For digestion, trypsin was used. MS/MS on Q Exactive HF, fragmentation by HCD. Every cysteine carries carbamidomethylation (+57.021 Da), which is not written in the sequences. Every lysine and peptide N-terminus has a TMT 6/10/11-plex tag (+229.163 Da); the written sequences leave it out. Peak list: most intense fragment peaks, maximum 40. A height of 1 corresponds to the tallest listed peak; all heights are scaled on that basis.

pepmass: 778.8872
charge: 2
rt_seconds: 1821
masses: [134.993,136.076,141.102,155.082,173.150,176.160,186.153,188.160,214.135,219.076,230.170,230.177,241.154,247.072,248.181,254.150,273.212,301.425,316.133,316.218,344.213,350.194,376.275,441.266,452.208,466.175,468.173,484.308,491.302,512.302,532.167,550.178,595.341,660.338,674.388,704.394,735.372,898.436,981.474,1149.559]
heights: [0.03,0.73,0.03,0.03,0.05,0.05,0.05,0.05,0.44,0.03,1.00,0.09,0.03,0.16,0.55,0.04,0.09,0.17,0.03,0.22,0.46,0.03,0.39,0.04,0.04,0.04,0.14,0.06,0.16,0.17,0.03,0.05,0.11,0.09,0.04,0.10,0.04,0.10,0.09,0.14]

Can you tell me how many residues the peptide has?
Residue count: 9.

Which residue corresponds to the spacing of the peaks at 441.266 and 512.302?
Taking the difference yields 71.036, in agreement with alanine (A), residue mass 71.037.

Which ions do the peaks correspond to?
- 376.28: y_1 +K
- 491.30: y_2 +D
- 735.37: y_4 +EN[Deamidated]
- 898.44: y_5 +Y
- 344.21: b_1 +N
- 441.27: b_2 +P
- 512.30: b_3 +A
- 981.47: y_6-64
- 1149.56: y_8-64
- 595.34: b_4-64
- 316.22: a_1
- 484.31: a_3
- 316.13: PAM[Oxidation] internal
- 136.08: imm(Y)
- 230.17: tag ion

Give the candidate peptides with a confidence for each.
1) NPAM[Oxidation]YEN[Deamidated]DK - 0.95

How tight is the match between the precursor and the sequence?
That is an error of +0.3 ppm, since the calculated m/z is 778.8870.

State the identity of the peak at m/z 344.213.
The ion b_1 gives the peak at m/z 344.213; it corresponds to the first residue (N), charge 1+.

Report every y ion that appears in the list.
y1, y2, y4 and y5.